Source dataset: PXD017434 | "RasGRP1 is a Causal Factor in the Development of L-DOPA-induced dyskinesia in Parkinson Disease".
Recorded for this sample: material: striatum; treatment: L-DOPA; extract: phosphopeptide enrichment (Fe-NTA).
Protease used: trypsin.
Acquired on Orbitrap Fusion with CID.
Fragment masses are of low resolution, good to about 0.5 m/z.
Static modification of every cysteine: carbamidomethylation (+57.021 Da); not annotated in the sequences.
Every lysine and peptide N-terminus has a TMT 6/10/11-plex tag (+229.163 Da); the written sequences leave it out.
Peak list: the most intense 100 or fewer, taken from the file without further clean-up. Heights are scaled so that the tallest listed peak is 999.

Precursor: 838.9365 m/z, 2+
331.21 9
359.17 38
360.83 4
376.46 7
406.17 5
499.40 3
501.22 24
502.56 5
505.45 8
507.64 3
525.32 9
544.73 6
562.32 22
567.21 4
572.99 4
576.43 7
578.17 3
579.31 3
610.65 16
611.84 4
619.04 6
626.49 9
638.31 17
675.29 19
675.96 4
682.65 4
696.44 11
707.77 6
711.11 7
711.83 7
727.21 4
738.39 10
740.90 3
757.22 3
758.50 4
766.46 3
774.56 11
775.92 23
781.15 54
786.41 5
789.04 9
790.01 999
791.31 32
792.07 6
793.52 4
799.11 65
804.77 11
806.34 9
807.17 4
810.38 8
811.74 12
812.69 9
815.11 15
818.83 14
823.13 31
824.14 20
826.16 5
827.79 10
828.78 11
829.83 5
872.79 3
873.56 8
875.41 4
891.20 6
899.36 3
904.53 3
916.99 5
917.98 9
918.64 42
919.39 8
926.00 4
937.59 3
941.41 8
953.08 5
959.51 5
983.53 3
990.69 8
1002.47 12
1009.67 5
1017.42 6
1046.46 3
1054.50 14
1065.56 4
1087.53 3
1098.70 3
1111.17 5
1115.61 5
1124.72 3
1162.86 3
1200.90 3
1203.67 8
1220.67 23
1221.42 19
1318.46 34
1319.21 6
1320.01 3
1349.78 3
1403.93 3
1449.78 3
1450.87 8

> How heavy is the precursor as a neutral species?
It is 1675.858 Da, since (m/z − 1.00728) × 2 gives that value.

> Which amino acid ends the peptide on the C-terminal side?
Lysine, K.

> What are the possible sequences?
EPS[Phospho]LHEIGEK (confidence 0.99)

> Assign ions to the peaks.
790.01 precursor-H3PO4++; 1318.46 y9; 1220.67 y9-H3PO4; 562.32 y3; 638.31 b4-H3PO4

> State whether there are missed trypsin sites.
None present.